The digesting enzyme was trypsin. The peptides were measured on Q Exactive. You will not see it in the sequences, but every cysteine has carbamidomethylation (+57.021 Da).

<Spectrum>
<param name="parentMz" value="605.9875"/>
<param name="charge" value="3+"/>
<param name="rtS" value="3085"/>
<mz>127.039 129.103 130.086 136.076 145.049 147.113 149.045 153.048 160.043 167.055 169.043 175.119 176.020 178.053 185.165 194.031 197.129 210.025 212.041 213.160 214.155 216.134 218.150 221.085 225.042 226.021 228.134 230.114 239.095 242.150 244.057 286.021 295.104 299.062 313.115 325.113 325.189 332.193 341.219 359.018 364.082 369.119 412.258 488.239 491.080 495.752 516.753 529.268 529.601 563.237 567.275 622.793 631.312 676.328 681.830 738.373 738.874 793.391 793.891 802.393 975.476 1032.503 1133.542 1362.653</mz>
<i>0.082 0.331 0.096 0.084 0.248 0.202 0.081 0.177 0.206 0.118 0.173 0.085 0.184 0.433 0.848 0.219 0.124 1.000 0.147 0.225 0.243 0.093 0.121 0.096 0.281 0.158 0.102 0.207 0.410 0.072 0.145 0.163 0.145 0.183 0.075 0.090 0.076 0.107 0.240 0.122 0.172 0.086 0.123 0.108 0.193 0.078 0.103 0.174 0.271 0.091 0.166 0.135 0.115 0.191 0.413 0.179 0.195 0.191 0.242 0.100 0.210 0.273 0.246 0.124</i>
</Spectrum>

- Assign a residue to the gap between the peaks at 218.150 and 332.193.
  The distance between the peaks is 114.043, which fits the residue mass of asparagine (N), 114.043.

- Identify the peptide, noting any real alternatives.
  - LVQITQTGPSSKEDNAK 99%

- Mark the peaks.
  y1-H2O	129.103
y1-NH3	130.086
y1	147.113
a2	185.165
b2	213.160
y2	218.150
y3	332.193
b3	341.219
y9++	488.239
y10++	516.753
y11++	567.275
y12-NH3++	622.793
y12++	631.312
y13++	681.830
y14++	738.373
y14++ 13C	738.874
y15-H2O++	793.391
y15-NH3++	793.891
y15++	802.393
y9	975.476
y10	1032.503
y11	1133.542
y13	1362.653

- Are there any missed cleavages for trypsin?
  1, C-terminal to K12.

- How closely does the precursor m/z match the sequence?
  +1.8 ppm, based on a calculated m/z of 605.9864.